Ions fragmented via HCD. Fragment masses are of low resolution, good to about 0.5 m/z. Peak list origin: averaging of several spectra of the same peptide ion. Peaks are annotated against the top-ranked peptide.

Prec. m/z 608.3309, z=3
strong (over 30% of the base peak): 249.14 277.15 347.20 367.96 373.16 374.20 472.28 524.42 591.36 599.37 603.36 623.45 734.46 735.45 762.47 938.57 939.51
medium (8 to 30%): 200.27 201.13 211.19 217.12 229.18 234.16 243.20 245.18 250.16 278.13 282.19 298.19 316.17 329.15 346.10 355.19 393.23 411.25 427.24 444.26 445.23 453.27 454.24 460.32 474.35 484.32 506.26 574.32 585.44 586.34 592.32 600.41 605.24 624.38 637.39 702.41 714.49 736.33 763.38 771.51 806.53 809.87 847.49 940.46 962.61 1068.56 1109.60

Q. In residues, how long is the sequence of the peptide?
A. The peptide has 16 residues.

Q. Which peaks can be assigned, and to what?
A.
355.19  b4-H2O
367.96  y6 2+
373.16  b4
444.26  a5
472.28  b5
637.39  y5
714.49  b7
734.46  y6
735.45  y6 isotope
847.49  y7
962.61  y8
1109.60  y9

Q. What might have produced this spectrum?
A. VGDTVIEFDLPL(+6)LEEK, probability 0.99

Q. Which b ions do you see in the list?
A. b4, b5 and b7.

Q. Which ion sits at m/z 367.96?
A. The peak at m/z 367.96 is assigned to y6 2+, which represents the last 6 residues (PLLEEK), charge 2+.

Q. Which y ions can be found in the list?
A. y5, y6, y7, y8 and y9.

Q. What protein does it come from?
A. PTS system glucose-specific EIIA component (crr, P69783), residues 116 to 131.